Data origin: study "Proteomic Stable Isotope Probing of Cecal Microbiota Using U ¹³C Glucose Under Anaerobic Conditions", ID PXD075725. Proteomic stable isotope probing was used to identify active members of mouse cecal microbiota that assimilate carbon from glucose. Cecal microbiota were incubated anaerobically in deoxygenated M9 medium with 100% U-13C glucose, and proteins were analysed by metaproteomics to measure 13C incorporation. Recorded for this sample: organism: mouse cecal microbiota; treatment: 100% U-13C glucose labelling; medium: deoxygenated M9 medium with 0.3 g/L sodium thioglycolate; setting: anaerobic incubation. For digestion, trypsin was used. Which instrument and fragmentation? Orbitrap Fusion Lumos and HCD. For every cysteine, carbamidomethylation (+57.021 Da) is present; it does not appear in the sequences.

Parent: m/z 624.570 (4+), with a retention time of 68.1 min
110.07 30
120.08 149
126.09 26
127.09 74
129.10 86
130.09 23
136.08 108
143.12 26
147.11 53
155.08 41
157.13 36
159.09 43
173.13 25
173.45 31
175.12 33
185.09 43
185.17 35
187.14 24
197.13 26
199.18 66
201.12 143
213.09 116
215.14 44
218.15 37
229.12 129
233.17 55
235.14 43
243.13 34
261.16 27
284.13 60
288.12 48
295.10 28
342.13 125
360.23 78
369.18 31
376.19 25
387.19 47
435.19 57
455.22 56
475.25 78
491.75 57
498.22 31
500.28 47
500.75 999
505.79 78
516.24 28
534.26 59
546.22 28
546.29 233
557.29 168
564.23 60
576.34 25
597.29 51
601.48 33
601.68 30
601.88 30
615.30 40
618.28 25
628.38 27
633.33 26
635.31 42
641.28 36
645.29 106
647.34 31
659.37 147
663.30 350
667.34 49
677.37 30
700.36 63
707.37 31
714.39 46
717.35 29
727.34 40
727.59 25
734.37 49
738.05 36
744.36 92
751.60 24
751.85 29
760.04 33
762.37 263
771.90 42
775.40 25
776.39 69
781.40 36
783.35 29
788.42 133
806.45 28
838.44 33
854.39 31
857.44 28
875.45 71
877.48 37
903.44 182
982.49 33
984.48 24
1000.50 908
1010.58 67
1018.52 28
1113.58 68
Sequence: GPELVGMHYEQLMPWVKPVER - fairly high, 90%
PTMs: none
Formula: C114H175N29O30S2
Share of listed intensity explained: 23%
Backbone bonds with an ion: 8 of 20
Observed mass: 2494.251 Da
Order not shown by the fragments: G1-P2, G6-M13, P14-V16, P18-E20
Interpreted peaks: immonium H at 110.07; a_2 at 127.09; immonium Y at 136.08; b_2 at 155.08; immonium W at 159.09; y_1 at 175.12; b_3 at 284.13; y_4 at 500.28; y_8++ at 505.79; int. YEQL at 534.26; y_5 at 628.38; y_16+++ at 667.34; y_17+++ at 700.36; y_18+++ at 738.05; b_14-NH3++ at 783.35; y_16++ at 1000.50; y_8 at 1010.58